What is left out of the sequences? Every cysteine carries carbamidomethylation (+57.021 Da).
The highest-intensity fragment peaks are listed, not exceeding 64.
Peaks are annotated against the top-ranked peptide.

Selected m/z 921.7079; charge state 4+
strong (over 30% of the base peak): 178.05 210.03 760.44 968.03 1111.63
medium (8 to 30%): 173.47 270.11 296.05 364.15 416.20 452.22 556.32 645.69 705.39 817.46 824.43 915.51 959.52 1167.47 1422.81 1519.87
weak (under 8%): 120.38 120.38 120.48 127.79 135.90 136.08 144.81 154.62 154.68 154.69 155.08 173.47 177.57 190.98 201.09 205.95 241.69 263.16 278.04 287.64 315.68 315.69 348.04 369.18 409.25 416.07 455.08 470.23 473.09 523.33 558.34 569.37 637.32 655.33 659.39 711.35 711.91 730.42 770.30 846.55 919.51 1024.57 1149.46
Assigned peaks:
558.34 → y_5
659.39 → y_6
730.42 → y_7
915.51 → y_10
1111.63 → y_12
556.32 → y_12++
1422.81 → y_15
711.91 → y_15++
1519.87 → y_16
760.44 → y_16++
817.46 → y_17++
919.51 → y_19++
968.03 → y_20++
645.69 → y_20+++
1024.57 → y_21++
201.09 → b_2
364.15 → b_3
770.30 → b_7
1167.47 → b_10
959.52 → y_20-NH3++
1149.46 → b_10-H2O
155.08 → int(PG)
270.11 → int(PGD)
369.18 → int(PGDV)
409.25 → int(PPTI)
416.20 → int(PGFN)
470.23 → int(PGDVT)
136.08 → immonium Y
Peptide candidates: {"AEYAN[Deamidated]GYYSFPGDVTLPGFNPPTIPVGGAATGTRPK": "highly likely"}
Mods: deamidation on N5; Chemical formula: C169H247N41O52; Error: +2.2 ppm; Share of listed intensity explained: 55%; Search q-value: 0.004; Residues whose order the peaks leave open: A1-E2, A4-Y7, Y8-F10, P11-T15, G18-F19, P22-I24, P25-V26, G27-A29, G32-K36

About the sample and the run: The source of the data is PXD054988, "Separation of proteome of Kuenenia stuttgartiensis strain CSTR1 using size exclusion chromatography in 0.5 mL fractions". Taxonomy: Candidatus Kuenenia stuttgartensis. Conditions of this sample: run type: fraction series; strain: CSTR1; material: cell extract; extract: size exclusion fraction F3 (0.5 mL); fraction: F3. Enzyme used for proteolysis: trypsin. Spectra were acquired by HCD fragmentation; the instrument was Orbitrap Fusion.